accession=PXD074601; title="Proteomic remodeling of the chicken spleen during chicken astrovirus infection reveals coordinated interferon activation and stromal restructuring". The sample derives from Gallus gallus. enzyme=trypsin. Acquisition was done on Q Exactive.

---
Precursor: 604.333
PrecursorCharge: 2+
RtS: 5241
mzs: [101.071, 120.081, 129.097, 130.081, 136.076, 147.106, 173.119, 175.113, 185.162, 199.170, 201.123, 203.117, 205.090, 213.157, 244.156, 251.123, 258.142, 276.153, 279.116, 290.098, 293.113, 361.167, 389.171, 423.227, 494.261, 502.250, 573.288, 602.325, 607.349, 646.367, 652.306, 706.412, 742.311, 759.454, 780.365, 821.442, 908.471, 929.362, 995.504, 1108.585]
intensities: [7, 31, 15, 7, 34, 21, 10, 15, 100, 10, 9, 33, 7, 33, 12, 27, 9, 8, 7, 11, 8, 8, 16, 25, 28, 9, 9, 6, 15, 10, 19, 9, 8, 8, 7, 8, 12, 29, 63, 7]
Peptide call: VLSSDVIAFEK
How sure: 99%
Mods: none
Formula: C55H90N12O18
Share of listed intensity explained: 53%
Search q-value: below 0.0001
Observed mass: 1206.651 Da
Stretches of unproven order: E10-K11
Annotation: 276.153 [y2], 423.227 [y3], 494.261 [y4], 607.349 [y5], 706.412 [y6], 821.442 [y7], 908.471 [y8], 995.504 [y9], 1108.585 [y10], 213.157 [b2], 502.250 [b5], 258.142 [y2-18], 185.162 [a2], 201.123 [int. LS], 290.098 [int. SSD], 120.081 [imm(F)]